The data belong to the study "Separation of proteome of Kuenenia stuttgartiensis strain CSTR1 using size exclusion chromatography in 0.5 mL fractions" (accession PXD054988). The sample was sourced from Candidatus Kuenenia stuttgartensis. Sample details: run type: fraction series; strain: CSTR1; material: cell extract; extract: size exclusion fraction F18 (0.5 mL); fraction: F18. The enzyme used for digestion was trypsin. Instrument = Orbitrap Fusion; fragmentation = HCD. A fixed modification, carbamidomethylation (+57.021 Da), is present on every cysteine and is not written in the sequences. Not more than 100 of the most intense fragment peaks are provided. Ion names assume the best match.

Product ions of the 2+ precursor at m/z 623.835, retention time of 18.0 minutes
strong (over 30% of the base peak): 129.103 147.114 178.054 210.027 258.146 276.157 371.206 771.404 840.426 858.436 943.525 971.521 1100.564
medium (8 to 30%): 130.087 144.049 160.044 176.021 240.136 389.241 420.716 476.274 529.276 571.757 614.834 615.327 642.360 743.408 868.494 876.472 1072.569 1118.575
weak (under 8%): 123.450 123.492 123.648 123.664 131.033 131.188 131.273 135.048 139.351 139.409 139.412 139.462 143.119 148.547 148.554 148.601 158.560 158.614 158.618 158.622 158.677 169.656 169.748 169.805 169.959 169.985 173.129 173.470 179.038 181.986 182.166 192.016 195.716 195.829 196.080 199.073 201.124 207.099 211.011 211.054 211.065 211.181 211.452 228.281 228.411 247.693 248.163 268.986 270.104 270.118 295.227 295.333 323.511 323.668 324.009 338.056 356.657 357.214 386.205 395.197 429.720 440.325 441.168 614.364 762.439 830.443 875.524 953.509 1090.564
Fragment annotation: 147.114 (y(1) +K) | 276.157 (y(2) +E) | 389.241 (y(3) +I) | 476.274 (y(4) +S) | 876.472 (y(8)) | 1090.564 (y(10) +VD) | 371.206 (b(3) +RVD) | 529.276 (b(5) +GT) | 642.360 (b(6) +L) | 771.404 (b(7) +E) | 386.205 (b(7)^2+) | 858.436 (b(8) +S) | 429.720 (b(8)^2+) | 971.521 (b(9) +I) | 1100.564 (b(10) +E) | 129.103 (y(1)-H2O) | 130.087 (y(1)-NH3) | 258.146 (y(2)-H2O) | 840.426 (b(8)-H2O) | 420.716 (b(8)-H2O^2+) | 953.509 (b(9)-H2O) | 614.364 (a(6)) | 743.408 (a(7)) | 830.443 (a(8)) | 943.525 (a(9)) | 1072.569 (a(10)) | 614.834 (prec-H2O^2+) | 615.327 (prec-NH3^2+) | 173.129 (internal SI-CO) | 201.124 (internal SI)
Best candidate: RVDGTLESIEK
How sure: high, 99%
Alternative assignments: -
Modified residues: none
Bond coverage: 8 of 10
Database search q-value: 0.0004
Order not shown by the fragments: V2-D3, G4-T5